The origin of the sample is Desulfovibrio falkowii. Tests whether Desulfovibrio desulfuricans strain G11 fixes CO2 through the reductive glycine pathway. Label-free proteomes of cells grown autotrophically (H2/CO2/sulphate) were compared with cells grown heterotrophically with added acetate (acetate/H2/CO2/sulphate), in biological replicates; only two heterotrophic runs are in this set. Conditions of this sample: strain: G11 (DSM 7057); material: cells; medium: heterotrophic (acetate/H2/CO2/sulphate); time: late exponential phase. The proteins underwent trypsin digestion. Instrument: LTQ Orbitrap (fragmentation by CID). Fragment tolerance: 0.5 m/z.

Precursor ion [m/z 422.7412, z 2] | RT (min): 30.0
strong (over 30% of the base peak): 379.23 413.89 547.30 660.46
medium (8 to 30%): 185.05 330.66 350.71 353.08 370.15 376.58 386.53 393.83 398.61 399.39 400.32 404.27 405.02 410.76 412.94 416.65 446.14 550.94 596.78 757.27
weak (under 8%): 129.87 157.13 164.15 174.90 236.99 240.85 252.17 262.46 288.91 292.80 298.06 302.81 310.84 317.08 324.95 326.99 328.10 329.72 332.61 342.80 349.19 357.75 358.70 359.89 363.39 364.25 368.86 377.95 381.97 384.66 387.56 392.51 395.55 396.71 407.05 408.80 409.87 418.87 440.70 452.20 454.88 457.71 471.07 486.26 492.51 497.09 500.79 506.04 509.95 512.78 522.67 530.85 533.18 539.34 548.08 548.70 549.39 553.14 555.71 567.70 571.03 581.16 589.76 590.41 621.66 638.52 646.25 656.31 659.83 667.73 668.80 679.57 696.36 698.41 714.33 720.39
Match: SPLTEGIK (99%)
PTMs: none; Chemical formula: C37H65N9O13; Matched intensity: 39%; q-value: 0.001; Source protein: Aldehyde ferredoxin oxidoreductase C-terminal domain-containing protein (Defa_04250, A0ABQ0E5E6); Measured neutral mass: 843.468 Da
Peak assignments: 446.14 y4 | 547.30 y5 | 660.46 y6 | 330.66 y6++ | 757.27 y7 | 379.23 y7++ | 185.05 b2 | 298.06 b3 | 698.41 b7 | 157.13 a2 | 413.89 p-H2O++